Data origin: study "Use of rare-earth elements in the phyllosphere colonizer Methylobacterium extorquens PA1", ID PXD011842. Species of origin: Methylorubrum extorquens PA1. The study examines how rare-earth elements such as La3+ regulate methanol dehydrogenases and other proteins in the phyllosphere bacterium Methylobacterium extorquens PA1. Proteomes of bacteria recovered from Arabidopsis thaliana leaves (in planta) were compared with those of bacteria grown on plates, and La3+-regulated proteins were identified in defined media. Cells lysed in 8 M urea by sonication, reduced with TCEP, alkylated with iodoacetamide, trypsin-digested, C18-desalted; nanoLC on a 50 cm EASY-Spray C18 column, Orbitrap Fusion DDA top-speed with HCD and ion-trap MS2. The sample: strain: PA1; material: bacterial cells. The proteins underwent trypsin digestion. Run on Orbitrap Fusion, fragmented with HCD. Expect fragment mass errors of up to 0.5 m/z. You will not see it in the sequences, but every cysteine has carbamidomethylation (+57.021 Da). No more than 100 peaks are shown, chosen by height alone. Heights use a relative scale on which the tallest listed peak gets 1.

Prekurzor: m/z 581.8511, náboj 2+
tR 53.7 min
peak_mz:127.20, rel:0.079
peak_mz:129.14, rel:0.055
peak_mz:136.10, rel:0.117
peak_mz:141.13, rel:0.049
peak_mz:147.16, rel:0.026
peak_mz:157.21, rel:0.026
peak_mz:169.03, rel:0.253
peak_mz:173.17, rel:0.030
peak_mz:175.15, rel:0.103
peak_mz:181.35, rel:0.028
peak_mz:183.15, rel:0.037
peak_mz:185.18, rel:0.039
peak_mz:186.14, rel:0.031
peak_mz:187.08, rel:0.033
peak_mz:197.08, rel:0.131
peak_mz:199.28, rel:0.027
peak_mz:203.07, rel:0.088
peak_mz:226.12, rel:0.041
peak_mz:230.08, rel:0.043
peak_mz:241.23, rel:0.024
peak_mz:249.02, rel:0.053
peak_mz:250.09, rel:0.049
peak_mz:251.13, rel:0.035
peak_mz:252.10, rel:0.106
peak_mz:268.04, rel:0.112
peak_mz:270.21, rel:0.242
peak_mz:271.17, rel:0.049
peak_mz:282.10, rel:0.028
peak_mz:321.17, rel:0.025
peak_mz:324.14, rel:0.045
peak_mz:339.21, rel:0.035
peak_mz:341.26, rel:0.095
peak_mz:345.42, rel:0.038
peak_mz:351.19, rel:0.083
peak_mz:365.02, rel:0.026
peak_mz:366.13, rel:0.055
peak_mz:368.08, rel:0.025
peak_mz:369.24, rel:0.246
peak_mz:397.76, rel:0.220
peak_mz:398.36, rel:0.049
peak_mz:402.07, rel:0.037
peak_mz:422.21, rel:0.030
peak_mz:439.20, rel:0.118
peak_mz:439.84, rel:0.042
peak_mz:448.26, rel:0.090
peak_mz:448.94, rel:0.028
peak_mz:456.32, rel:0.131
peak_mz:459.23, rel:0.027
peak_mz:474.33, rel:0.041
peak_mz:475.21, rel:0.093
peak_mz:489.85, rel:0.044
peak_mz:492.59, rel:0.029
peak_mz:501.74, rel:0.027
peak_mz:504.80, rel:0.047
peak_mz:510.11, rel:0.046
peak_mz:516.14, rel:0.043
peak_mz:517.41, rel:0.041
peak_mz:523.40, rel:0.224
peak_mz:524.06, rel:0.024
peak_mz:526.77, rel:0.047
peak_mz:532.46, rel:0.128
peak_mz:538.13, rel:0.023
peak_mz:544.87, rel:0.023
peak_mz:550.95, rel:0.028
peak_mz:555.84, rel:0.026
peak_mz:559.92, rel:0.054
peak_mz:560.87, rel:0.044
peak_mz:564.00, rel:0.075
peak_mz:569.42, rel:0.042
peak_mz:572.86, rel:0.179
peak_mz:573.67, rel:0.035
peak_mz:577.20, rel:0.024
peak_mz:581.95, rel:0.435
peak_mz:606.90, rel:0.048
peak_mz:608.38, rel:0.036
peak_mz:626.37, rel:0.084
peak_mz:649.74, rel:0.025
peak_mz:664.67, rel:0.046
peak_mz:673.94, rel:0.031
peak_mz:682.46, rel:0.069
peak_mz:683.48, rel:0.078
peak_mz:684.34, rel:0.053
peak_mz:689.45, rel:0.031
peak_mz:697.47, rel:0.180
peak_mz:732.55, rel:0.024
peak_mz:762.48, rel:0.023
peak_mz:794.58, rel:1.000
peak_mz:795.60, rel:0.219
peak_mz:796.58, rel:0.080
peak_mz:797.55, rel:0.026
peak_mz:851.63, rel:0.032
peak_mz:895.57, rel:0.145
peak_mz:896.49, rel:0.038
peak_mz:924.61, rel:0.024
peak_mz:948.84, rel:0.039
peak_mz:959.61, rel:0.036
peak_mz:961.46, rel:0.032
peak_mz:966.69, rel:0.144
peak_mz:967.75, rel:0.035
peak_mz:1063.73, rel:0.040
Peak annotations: 175.15 -> y1 +R | 456.32 -> y4 +PAI | 569.42 -> y5 +L | 626.37 -> y6 +G | 697.47 -> y7 +A | 794.58 -> y8 +P | 397.76 -> y8++ | 895.57 -> y9 +T | 966.69 -> y10 +A | 1063.73 -> y11 +P | 532.46 -> y11++ | 197.08 -> b2 +VP | 268.04 -> b3 +A | 369.24 -> b4 +T | 270.21 -> y2-H2O | 523.40 -> y11-H2O++ | 351.19 -> b4-H2O | 448.26 -> b5-H2O | 689.45 -> b8-H2O | 169.03 -> a2 | 341.26 -> a4 or y3-H2O | 439.20 -> y4-NH3 or y9-H2O++ | 572.86 -> prec-H2O++ | 795.60 -> y8 M+1 | 896.49 -> y9 M+1 | 967.75 -> y10 M+1
First choice: VPATPAGLPAIR
Assignment confidence: almost certain, 99%
Calculated monoisotopic mass: 1161.6870 Da | Bonds covered: 9 of 11 | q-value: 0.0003 | Protein match: Transaldolase (tal, A0AAX3WE21) | Residues: 142-153 | Protein's organism: Methylorubrum extorquens | Measured neutral mass: 1161.688 Da | Order not shown by the fragments: P9-I11